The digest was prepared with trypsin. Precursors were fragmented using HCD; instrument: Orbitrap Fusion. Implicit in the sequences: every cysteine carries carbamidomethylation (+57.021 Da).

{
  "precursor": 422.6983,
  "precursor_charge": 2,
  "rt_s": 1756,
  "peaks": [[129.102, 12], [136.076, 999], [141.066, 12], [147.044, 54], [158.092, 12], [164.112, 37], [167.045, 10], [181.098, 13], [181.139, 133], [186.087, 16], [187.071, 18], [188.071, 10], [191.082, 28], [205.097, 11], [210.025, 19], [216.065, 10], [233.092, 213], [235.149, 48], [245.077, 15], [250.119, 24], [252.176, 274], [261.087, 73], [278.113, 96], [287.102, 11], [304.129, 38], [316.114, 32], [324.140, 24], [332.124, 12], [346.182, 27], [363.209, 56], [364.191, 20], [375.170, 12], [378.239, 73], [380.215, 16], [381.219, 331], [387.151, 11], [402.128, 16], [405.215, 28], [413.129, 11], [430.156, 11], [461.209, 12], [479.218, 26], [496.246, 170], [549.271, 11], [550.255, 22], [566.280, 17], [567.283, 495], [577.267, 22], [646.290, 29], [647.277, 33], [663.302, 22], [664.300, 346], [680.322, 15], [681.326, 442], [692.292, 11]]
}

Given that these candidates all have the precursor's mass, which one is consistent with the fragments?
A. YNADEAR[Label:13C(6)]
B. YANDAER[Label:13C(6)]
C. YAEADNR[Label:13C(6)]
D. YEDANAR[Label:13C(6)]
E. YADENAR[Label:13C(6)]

(A)
b and y ions matched: 7 for A, 4 for B, 2 for C, 3 for D and 3 for E.

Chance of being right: 99%
Peak assignments: 181.139 y1, 252.176 y2, 381.219 y3, 496.246 y4, 567.283 y5, 681.326 y6, 278.113 b2, 164.112 y1-NH3, 235.149 y2-NH3, 363.209 y3-H2O, 364.191 y3-NH3, 479.218 y4-NH3, 549.271 y5-H2O, 550.255 y5-NH3, 664.300 y6-NH3, 261.087 b2-NH3, 332.124 b3-NH3, 250.119 a2, 158.092 internal-NA-CO, 186.087 internal-NA, 187.071 internal-AD, 245.077 internal-DE, 316.114 internal-ADE, 387.151 internal-ADEA, 430.156 internal-NADE, 136.076 Y immonium